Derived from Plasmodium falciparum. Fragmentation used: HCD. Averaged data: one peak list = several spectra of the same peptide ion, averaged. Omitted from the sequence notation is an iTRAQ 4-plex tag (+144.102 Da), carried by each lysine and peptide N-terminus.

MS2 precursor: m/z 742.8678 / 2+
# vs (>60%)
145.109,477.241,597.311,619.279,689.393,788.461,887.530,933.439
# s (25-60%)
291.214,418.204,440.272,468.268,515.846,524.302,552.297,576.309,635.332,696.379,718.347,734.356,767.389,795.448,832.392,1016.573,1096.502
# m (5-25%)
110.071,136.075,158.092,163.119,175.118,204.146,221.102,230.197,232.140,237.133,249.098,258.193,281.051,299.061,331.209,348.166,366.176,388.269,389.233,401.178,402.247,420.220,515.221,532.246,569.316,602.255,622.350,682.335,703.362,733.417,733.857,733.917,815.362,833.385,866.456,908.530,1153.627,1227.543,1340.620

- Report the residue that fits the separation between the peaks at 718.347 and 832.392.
  The difference is 114.045, which corresponds to asparagine (N), residue mass 114.043.

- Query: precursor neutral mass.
  The neutral mass is 1483.721 Da, from (m/z − 1.00728) × 2.

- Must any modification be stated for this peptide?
  No modifications to list.

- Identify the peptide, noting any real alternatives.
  {"LMYTNVSNNER": "99%"}

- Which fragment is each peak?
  {"Y immonium": 136.075, "tag ion": 145.109, "y1-NH3": 158.092, "y1": 175.118, "a1": 230.197, "b1": 258.193, "b2": 389.233, "y3-NH3": 401.178, "y3": 418.204, "y4-NH3": 515.221, "a3": 524.302, "y4": 532.246, "b3": 552.297, "y5-NH3": 602.255, "y5": 619.279, "b4-H2O": 635.332, "y6": 718.347, "precursor-H2O^2": 733.857, "precursor-NH3^2": 734.356, "b5": 767.389, "y7-NH3": 815.362, "y7": 832.392, "y7 13C": 833.385, "b6": 866.456, "y8": 933.439, "y9": 1096.502, "y10": 1227.543}

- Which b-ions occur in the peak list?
  b1, b2, b3, b5 and b6.

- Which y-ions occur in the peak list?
  y1, y3, y4, y5, y6, y7, y8, y9 and y10.